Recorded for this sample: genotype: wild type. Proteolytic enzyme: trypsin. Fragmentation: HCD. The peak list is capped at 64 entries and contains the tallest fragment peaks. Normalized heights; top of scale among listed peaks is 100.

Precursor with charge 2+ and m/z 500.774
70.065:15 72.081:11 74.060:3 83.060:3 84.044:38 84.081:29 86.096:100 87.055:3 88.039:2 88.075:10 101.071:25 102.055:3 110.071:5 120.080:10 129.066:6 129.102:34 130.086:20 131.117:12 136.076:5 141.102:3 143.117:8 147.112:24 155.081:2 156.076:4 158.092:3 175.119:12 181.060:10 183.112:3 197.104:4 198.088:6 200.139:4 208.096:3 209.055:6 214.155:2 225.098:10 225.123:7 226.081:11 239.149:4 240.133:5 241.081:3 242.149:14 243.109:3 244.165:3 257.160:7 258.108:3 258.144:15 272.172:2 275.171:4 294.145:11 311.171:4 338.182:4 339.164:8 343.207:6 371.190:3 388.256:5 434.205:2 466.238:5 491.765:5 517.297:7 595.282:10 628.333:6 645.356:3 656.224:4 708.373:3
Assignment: QNLQELQK
Assignment confidence: 99%
Modified residues: none | Intensity explained: 67%
Assignments:
m/z 86.096: immonium L/I
m/z 84.044: immonium E-H2O
m/z 129.102: y1-H2O
m/z 84.081: immonium K-NH3
m/z 101.071: a1
m/z 147.112: y1
m/z 130.086: y1-NH3
m/z 258.144: y2-NH3
m/z 242.149: int(LQ)
m/z 226.081: b2-NH3
m/z 595.282: b5-H2O
m/z 225.098: b2-H2O
m/z 339.164: b3-NH3
m/z 257.160: y2-H2O
m/z 517.297: y4
m/z 628.333: y5-NH3
m/z 491.765: precursor-H2O++
m/z 388.256: y3
m/z 466.238: b4-H2O
m/z 275.171: y2
m/z 338.182: b3-H2O
m/z 243.109: b2
m/z 102.055: immonium E
m/z 708.373: b6-H2O
m/z 371.190: int(LQE)
m/z 87.055: immonium N
m/z 258.108: int(QE)
m/z 645.356: y5
m/z 214.155: int(LQ-CO)